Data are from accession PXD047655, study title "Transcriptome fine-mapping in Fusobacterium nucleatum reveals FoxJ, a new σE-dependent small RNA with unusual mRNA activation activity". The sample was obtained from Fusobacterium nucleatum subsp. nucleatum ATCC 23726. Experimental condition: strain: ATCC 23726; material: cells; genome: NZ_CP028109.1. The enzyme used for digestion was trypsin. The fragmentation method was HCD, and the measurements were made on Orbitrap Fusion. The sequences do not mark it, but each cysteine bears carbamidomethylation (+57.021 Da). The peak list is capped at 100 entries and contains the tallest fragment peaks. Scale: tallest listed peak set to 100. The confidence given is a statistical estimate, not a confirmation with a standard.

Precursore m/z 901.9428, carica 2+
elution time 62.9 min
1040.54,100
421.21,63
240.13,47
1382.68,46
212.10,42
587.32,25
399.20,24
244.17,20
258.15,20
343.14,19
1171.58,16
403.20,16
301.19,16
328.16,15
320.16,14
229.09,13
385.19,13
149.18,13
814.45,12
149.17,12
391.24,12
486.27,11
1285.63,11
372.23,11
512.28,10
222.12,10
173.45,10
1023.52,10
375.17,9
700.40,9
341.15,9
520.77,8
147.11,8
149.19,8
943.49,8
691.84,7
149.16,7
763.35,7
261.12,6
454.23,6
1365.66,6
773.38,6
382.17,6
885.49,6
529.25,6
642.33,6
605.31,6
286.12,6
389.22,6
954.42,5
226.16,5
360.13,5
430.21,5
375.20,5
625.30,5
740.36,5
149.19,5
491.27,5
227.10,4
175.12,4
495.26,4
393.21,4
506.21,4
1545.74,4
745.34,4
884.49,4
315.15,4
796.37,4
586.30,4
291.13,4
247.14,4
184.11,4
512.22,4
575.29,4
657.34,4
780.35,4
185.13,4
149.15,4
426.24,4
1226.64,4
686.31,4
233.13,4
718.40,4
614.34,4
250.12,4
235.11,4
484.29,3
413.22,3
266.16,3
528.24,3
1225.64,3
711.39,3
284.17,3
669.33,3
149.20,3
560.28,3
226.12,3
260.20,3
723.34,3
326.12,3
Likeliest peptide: EKYPNMPENITNAGPK, probability 99%
Mods: none | Chemical formula: C78H123N21O26S | Monoisotopic mass: 1801.8669 Da | Explained intensity: 64% | Cleavages seen: 14 of 15 | Protein match: Phosphoenolpyruvate carboxykinase (ATP) (pckA, Q8REI2) | Position in protein: 507-522 | Organism: Fusobacterium nucleatum | Observed mass: 1801.871 Da | Order taken from the database: E1-K2
Ion assignments: 147.11 [y1], 184.11 [internal PN-CO], 212.10 [internal PN], 226.12 [internal AGP], 226.16 [y2-H2O], 227.10 [internal PE], 233.13 [internal YP-CO], 240.13 [b2-H2O], 244.17 [y2], 258.15 [b2], 261.12 [internal YP], 301.19 [y3], 341.15 [internal PEN], 343.14 [internal PNM], 372.23 [y4], 375.17 [internal YPN], 389.22 [internal KYP], 393.21 [a3], 403.20 [b3-H2O], 421.21 [b3], 454.23 [internal PENI], 486.27 [y5], 506.21 [internal YPNM], 520.77 [y10^2], 586.30 [y11^2], 587.32 [y6], 669.33 [internal PENITN], 691.84 [y13^2], 700.40 [y7], 745.34 [b6-H2O], 763.35 [b6], 773.38 [y14^2], 814.45 [y8], 943.49 [y9], 1023.52 [y10-NH3], 1040.54 [y10], 1171.58 [y11], 1285.63 [y12], 1365.66 [y13-NH3], 1382.68 [y13], 1545.74 [y14]